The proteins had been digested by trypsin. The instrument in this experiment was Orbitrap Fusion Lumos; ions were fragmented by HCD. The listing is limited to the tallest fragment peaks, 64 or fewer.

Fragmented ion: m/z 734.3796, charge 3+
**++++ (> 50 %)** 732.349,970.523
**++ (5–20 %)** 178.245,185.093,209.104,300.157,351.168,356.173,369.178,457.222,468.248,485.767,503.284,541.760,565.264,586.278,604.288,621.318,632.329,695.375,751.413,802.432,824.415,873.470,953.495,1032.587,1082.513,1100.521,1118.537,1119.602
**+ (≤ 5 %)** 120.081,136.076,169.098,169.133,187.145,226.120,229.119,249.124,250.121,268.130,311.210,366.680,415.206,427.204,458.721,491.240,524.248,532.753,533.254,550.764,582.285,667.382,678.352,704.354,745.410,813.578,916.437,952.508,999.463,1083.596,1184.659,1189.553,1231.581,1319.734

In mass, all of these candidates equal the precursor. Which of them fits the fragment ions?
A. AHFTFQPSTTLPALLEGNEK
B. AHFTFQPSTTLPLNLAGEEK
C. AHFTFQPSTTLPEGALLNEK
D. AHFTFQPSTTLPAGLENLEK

Candidate D, AHFTFQPSTTLPAGLENLEK. In terms of matched b and y ions, the counts are 16 for A, 16 for B, 16 for C and 19 for D.

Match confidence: confident
Fragment assignments: y9 (970.523); b6 (732.349); y9 2+ (485.767); y7 (802.432); b2 (209.104); b10-H2O (1100.521); y8 (873.470); internal GLE (300.157); b3 (356.173); y9-NH3 (953.495); b5 (604.288); internal PS (185.093); b5-H2O (586.278); internal PAGLE (468.248); y4 (503.284); b4 (457.222); y5 (632.329); b10 (1118.537); b6 2+ (366.680); b8 2+ (458.721); b9-H2O (999.463); y10 (1083.596); b10-H2O 2+ (550.764); b7 2+ (415.206); internal FT (249.124); a6 (704.354); b8 (916.437); imm. F (120.081); internal QP (226.120); y9-H2O (952.508); internal HFTF (533.254); internal FTFQ (524.248); y6 (745.410); y11 (1184.659); y13-NH3 2+ (678.352); internal PA (169.098)